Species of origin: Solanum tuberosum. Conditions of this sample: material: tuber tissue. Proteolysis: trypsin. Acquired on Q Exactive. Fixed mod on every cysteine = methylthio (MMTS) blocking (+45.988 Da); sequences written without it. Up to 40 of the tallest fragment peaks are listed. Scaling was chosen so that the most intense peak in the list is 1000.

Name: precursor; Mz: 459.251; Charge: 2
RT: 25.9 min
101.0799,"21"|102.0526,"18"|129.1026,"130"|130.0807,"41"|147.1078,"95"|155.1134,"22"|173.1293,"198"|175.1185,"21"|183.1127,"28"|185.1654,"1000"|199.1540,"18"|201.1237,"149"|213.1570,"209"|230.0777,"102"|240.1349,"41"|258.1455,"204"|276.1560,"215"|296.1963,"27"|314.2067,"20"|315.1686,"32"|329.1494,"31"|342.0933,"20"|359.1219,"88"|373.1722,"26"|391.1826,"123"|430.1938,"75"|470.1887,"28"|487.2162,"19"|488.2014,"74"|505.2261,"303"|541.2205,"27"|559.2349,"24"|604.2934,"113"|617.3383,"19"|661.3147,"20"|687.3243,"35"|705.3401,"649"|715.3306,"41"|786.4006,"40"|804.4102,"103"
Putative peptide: LVTVNDEK
Conf.: 0.99
Modifications: none; Molecular formula: C39H68N10O15; Explained intensity: 89%; Backbone bonds with an ion: 6 of 7; Residues whose order the peaks leave open: E7-K8
Peaks accounted for: 129.1026 = y1-H2O, 173.1293 = internal VT-CO, 183.1127 = internal VT-H2O, 185.1654 = a2, 201.1237 = internal VT, 213.1570 = b2, 230.0777 = internal ND, 258.1455 = y2-H2O, 276.1560 = y2, 296.1963 = b3-H2O, 314.2067 = b3, 315.1686 = internal TVN, 359.1219 = internal NDE, 373.1722 = y3-H2O, 391.1826 = y3, 430.1938 = internal TVND, 487.2162 = y4-H2O, 488.2014 = y4-NH3, 505.2261 = y4, 604.2934 = y5, 687.3243 = y6-H2O, 705.3401 = y6, 786.4006 = y7-H2O, 804.4102 = y7